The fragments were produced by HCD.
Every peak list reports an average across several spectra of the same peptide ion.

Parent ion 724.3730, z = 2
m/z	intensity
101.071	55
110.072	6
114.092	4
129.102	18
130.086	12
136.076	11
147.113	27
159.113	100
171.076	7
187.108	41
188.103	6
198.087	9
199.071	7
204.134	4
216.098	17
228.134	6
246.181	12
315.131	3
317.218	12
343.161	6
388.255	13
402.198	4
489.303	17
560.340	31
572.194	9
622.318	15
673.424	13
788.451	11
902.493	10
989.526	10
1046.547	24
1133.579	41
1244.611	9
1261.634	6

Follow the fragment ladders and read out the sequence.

The precursor is at m/z 724.3730, its charge is 2+, and its neutral mass is 1446.731 Da.

The y-ion series, read from the C-terminus, with a start of 19.018 (water plus a proton):
y1 147.113: +128.095 = K
y2 246.181: +99.068 = V
y3 317.218: +71.037 = A
y4 388.255: +71.037 = A
y5 489.303: +101.048 = T
y6 560.340: +71.037 = A
y7 673.424: +113.084 = L/I
y8 788.451: +115.027 = D
y9 902.493: +114.042 = N
y10 989.526: +87.033 = S
y11 1046.547: +57.021 = G
y12 1133.579: +87.032 = S
y13 1261.634: +128.055 = Q
From the last y ion up to MH+: 186.10 = a gap (could be S + V, in either order)

b ions read from the N-terminal end; the starting point is a proton (1.007):
b2 187.108: +186.101 = a gap (could be S + V, in either order)
b4 402.198: +215.090 = a gap (could be N + T, or Q + S, in either order)

Result: {186.101}QSGSNDLATAAVK, incomplete where a mass is shown. Any L could be I.

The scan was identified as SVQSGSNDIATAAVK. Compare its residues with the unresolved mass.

- SV: calculated 186.100, observed 186.101
Calculated mass 1446.731 Da; observed 1446.731 Da.

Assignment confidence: almost certain
Marked peaks:
147.113 y1
246.181 y2
317.218 y3
388.255 y4
489.303 y5
560.340 y6
673.424 y7
788.451 y8
902.493 y9
989.526 y10
1046.547 y11
1133.579 y12
1261.634 y13
187.108 b2
402.198 b4
129.102 y1-H2O
130.086 y1-NH3
1244.611 y13-NH3
622.318 y13-H2O 2+
159.113 a2
188.103 int QS-CO
198.087 int QS-H2O
216.098 int QS
228.134 int VQ
343.161 int NDI
101.071 imm Q